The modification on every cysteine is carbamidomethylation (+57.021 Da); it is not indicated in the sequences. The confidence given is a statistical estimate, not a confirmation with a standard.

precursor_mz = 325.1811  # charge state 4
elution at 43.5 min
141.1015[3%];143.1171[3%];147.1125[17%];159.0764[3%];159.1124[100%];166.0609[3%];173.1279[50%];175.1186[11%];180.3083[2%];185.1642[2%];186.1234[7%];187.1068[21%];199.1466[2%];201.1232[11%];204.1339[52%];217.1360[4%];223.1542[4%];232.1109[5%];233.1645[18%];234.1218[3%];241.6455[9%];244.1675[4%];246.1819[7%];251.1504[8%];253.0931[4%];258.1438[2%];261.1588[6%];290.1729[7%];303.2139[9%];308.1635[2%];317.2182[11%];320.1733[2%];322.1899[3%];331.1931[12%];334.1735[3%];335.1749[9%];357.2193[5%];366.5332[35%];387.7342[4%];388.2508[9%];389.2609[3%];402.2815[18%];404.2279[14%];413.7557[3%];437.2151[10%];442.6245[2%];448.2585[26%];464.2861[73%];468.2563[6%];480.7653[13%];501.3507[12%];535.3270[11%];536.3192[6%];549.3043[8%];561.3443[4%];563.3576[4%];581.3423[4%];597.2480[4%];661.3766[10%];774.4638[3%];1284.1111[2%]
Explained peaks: 173.1279 (a2); 175.1186 (y1); 201.1232 (b2); 303.2139 (y2); 320.1733 (b3-H2O); 331.1931 (y5 2+); 366.5332 (y9 3+); 387.7342 (y6 2+); 402.2815 (y3); 404.2279 (y10 3+); 437.2151 (int LHDA); 480.7653 (y8 2+); 501.3507 (y4); 661.3766 (y5); 774.4638 (y6)
Rank 1: SLHDALCVVKR [0.99]
Theoretical neutral mass: 1296.6972 Da
Mass error: -1.5 ppm
Explained intensity: 30%
Cleavages seen: 9 of 10
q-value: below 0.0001
Taxon: Cricetulus griseus
Observed mass: 1296.695 Da

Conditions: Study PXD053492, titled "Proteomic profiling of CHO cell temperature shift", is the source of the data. The sample was prepared from Cricetulus griseus. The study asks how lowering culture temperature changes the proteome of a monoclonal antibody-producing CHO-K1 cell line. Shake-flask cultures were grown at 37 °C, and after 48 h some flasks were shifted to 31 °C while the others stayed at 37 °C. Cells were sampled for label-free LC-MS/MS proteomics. Recorded for this sample: strain: CHO-K1 (monoclonal antibody producing); material: cells; medium: SFM-II; treatment: 37 °C (no shift). Enzymatic digestion was performed using trypsin. Fragmentation was carried out by HCD, with Orbitrap Eclipse as the instrument.